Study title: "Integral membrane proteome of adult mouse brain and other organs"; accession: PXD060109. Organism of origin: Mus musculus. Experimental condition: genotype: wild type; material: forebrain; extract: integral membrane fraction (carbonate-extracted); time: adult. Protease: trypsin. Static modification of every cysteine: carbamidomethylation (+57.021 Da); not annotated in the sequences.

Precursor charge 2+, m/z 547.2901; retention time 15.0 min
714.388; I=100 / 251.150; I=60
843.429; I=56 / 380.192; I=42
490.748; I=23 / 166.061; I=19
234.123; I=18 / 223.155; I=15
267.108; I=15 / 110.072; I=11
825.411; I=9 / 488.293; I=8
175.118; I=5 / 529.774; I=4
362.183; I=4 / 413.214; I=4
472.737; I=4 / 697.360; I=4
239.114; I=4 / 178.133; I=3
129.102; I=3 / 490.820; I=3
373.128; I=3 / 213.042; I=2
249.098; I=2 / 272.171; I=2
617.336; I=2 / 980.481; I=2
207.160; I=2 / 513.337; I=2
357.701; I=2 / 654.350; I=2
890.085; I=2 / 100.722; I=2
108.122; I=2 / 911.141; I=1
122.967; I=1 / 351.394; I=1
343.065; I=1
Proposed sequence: LHEPEKNAR
Confidence in the match: confident
PTMs: none
Molecular formula: C46H76N16O15
Calculated monoisotopic mass: 1092.5676 Da
Mass error: -1.8 ppm
Neutral mass: 1092.566 Da
Labelled peaks: 110.072 is immonium H | 175.118 is y1+ | 223.155 is a2+ | 239.114 is int HE-CO | 249.098 is int HE-H2O | 251.150 is b2+ | 267.108 is int HE | 357.701 is y6++ | 362.183 is b3-H2O+ | 380.192 is b3+ | 413.214 is y7-H2O++ | 488.293 is y4+ | 490.748 is y8++ | 617.336 is y5+ | 697.360 is y6-NH3+ | 714.388 is y6+ | 843.429 is y7+ | 980.481 is y8+